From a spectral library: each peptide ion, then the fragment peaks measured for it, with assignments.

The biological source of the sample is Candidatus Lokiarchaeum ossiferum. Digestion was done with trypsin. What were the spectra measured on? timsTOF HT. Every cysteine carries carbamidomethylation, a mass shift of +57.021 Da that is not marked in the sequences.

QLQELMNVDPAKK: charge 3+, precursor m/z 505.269
[224.0996, 14];[229.1138, 20];[230.1103, 14];[249.1171, 19];[258.1045, 19]
[258.1722, 25];[258.1817, 25] [y2-NH3];[293.5677, 15];[343.1976, 14];[352.1824, 21]
[354.1807, 23];[370.2079, 23] [b3];[372.1961, 15];[393.6976, 25];[406.2070, 27]
[419.2229, 28];[428.1184, 16];[428.5646, 33];[443.2692, 15];[443.2899, 17]
[443.2977, 100] [y4];[444.2890, 18];[445.7031, 29];[451.7460, 21] [y8++];[453.2115, 22]
[464.2369, 15];[481.2390, 43] [b4-H2O];[481.2481, 20];[482.2182, 16] [b4-NH3];[485.2551, 18]
[493.2558, 20];[493.5976, 16];[494.2597, 32];[494.2706, 17];[499.2512, 20] [b4]
[499.6032, 19] [precursor-NH3+++];[499.9377, 33] [precursor-NH3+++ isotope];[501.2934, 36];[501.3044, 19];[508.2819, 18] [y9++]
[510.2147, 17];[533.3304, 17];[536.2925, 22];[544.2650, 15];[544.7750, 21]
[545.7979, 14];[552.1858, 31];[555.2459, 15];[558.3145, 15];[558.3237, 18] [y5]
[558.3376, 17];[569.2905, 19];[578.8916, 29];[586.1481, 19];[592.3164, 15]
[594.3263, 13] [b5-H2O];[595.3087, 22] [b5-NH3];[602.2942, 18];[607.2322, 19];[607.5752, 27]
[608.2372, 20];[610.8018, 15];[612.3165, 16];[612.3262, 16];[612.3414, 20] [b5]
[614.2556, 22];[614.3455, 22];[620.3085, 13];[627.8070, 29];[628.3253, 15] [y11-NH3++]
[628.8154, 32];[632.3135, 22];[636.8336, 27] [y11++];[642.3331, 20];[643.2922, 16]
[657.3932, 58] [y6];[667.3756, 30];[702.2832, 22];[728.4460, 14];[743.3491, 16]
[745.3624, 14];[749.3998, 14];[749.4481, 16];[751.3863, 17];[754.3899, 16]
[771.4279, 20];[771.4427, 15] [y7];[772.4403, 36];[773.4272, 22];[779.3262, 19]
[785.3125, 18];[811.4065, 14];[815.3669, 14];[857.4263, 32] [b7];[866.3500, 14]
[885.4647, 22] [y8-NH3];[905.4714, 16];[913.4391, 13];[1010.4550, 22];[1015.5694, 26] [y9]
Confidence in the match: 0.99

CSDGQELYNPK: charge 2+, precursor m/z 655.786
[221.0673, 15];[230.0538, 21];[244.1609, 74] [y2];[270.0501, 27];[278.1042, 17]
[295.1717, 13];[341.1800, 12] [y3-NH3];[346.0612, 10];[358.2055, 26] [y3];[358.2152, 32]
[360.2130, 17];[363.0977, 44] [b3];[385.0826, 13];[392.1203, 10];[394.1333, 12]
[402.1012, 16] [b4-H2O];[403.0923, 19];[430.1525, 13] [internal DGQE];[437.1441, 29];[483.1785, 9]
[487.2346, 13];[520.2133, 13];[521.2770, 89] [y4];[522.2672, 17];[522.2739, 17]
[523.2755, 20];[531.1307, 13];[531.1455, 36] [b5-NH3];[534.1636, 10];[543.2321, 16]
[548.1678, 24];[548.1815, 9] [b5];[551.1454, 22];[563.2784, 12];[569.1923, 11]
[569.2577, 17];[576.2185, 13];[590.8005, 11];[591.2722, 16];[595.2345, 16]
[617.2613, 11];[620.7527, 15];[634.3531, 64] [y5];[634.3704, 14];[637.7762, 10]
[638.7640, 15];[639.2297, 23];[642.1940, 12];[643.1729, 9];[644.1948, 12]
[646.3431, 17];[646.7825, 60] [precursor-H2O++];[646.7941, 11];[647.2743, 38] [precursor-NH3++];[647.2886, 61] [precursor-H2O++ isotope]
[660.1934, 17] [b6-NH3];[660.2068, 14];[661.2637, 16];[677.2109, 11] [b6];[678.2263, 11]
[679.2756, 12];[680.2542, 13];[689.2784, 10];[689.3041, 11];[747.2846, 11]
[751.3245, 12];[762.3123, 17];[763.3975, 100] [y6];[763.4122, 19];[764.3775, 16]
[770.3025, 10];[774.2814, 10];[775.2688, 12];[778.3306, 13];[790.3014, 19] [b7]
[820.3330, 10];[845.3358, 10];[874.4473, 20] [y7-NH3];[890.3309, 13];[891.4522, 20] [y7]
[909.3829, 10];[948.4634, 11];[948.4780, 87] [y8];[948.4993, 27];[950.4625, 11]
[953.3590, 15] [b8];[987.3588, 10];[1005.3557, 13];[1040.4164, 19];[1045.4747, 15] [y9-H2O]
[1046.4696, 17] [y9-NH3];[1051.3799, 12];[1063.4983, 73] [y9];[1063.5192, 36];[1133.5194, 10] [y10-NH3]
[1150.5188, 13];[1150.5348, 11] [y10];[1150.5503, 13];[1160.5203, 10];[1161.5293, 11]
Confidence in the match: 0.99